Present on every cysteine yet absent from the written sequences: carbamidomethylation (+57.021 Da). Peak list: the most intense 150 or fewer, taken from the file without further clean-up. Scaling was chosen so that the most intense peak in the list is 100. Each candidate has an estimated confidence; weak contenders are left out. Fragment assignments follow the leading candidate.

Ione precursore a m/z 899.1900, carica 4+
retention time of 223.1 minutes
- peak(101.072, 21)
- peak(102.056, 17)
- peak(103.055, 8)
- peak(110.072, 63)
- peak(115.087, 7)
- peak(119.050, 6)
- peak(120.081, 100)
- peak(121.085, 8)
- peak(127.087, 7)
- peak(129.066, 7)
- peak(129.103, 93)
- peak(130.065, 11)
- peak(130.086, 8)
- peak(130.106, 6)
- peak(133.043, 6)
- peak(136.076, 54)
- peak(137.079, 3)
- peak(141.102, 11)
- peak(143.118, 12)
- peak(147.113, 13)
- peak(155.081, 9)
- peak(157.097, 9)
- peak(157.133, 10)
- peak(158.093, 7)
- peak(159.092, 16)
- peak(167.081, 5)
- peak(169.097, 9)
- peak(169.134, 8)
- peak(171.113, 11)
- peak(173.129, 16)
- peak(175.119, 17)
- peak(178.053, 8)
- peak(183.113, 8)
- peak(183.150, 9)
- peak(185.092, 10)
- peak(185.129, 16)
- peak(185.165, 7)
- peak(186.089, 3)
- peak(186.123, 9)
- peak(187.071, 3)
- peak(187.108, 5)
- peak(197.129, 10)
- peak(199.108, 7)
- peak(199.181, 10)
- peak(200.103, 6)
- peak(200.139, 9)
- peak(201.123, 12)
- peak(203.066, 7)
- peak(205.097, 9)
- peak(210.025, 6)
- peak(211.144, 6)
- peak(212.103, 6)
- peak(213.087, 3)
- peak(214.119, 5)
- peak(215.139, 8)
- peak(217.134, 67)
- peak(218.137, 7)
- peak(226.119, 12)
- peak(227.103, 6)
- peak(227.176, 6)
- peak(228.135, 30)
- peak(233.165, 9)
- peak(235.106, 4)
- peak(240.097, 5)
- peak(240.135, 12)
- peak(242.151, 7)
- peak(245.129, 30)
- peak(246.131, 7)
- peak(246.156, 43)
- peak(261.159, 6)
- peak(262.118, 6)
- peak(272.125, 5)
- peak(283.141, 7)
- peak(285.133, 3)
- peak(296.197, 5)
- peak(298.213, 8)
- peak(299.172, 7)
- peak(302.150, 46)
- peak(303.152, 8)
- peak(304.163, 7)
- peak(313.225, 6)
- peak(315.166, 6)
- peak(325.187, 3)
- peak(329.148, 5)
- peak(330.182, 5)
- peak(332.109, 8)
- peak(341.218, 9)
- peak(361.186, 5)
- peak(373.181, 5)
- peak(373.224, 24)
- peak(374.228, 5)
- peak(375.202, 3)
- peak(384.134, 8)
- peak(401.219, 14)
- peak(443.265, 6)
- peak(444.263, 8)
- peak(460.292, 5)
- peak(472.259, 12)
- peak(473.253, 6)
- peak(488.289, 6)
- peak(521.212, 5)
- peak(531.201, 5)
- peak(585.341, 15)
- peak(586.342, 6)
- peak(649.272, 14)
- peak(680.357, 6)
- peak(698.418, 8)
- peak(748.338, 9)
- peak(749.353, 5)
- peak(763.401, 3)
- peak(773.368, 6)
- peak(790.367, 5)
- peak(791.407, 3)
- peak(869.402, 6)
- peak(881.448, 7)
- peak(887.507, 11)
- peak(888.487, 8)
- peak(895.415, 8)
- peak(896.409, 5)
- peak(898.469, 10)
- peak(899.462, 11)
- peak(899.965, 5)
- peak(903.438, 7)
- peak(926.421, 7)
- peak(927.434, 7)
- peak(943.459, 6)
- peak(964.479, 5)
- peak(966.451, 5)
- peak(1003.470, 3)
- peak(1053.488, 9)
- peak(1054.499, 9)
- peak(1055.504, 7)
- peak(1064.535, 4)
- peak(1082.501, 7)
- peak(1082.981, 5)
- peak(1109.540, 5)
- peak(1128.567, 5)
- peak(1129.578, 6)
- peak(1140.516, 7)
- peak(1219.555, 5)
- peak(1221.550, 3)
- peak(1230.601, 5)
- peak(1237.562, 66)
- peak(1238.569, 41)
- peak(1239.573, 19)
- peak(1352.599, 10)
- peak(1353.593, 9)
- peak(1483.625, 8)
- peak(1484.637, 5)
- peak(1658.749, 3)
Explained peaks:
175.119  y1
246.156  y2
361.186  y3
521.212  y4
649.272  y5
748.338  y6
895.415  y7
1053.488  y9
1140.516  y10
1237.562  y11
1352.599  y12
1483.625  y13
1003.470  y27 3+
245.129  b2
302.150  b3
401.219  b4
472.259  b5
585.341  b6
698.418  b7
158.093  y1-NH3
1219.555  y11-H2O
217.134  a2
373.224  a4
444.263  a5
214.119  int. GGV
228.135  int. GVA
262.118  int. FGG
272.125  int. GVD
283.141  int. GPQ
298.213  int. ALL
315.166  int. EKG
329.148  int. GGVD
341.218  int. GVAL
375.202  int. FVQ
384.134  int. HMD
531.201  int. FHMD
101.072  imm. Q
102.056  imm. E
110.072  imm. H
120.081  imm. F
133.043  imm. C(cam)
121.085  imm. F isotope
218.137  a2 isotope
246.131  b2 isotope
303.152  b3 isotope
374.228  a4 isotope
586.342  b6 isotope
1054.499  y9 isotope
1055.504  y9 2nd isotope
1238.569  y11 isotope
1239.573  y11 2nd isotope
1353.593  y12 isotope
1484.637  y13 isotope
Candidates, best first: {"PFGVALLFGGVDEKGPQLFHMDPSGTFVQCDAR as its M+1 isotope": "strong"}
Molecular formula: C162H242N42O47S2; Theoretical neutral mass: 3591.7279 Da; Share of listed intensity explained: 51%; Backbone bonds with an ion: 18 of 32; Protein: Proteasome subunit alpha type-5 (PSMA5, P28066); Residues: 136-168; Order not fixed by the main ion series: P1-F2, F8-H20, G25-T26

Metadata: Material from Homo sapiens was analysed. Conditions of this sample: material: peripheral blood mononuclear cells; treatment: inflammatory stimulation; extract: cytoplasmic protein fraction; method: Q Exactive, shotgun LC-MS/MS. enzyme=trypsin. These are HCD spectra.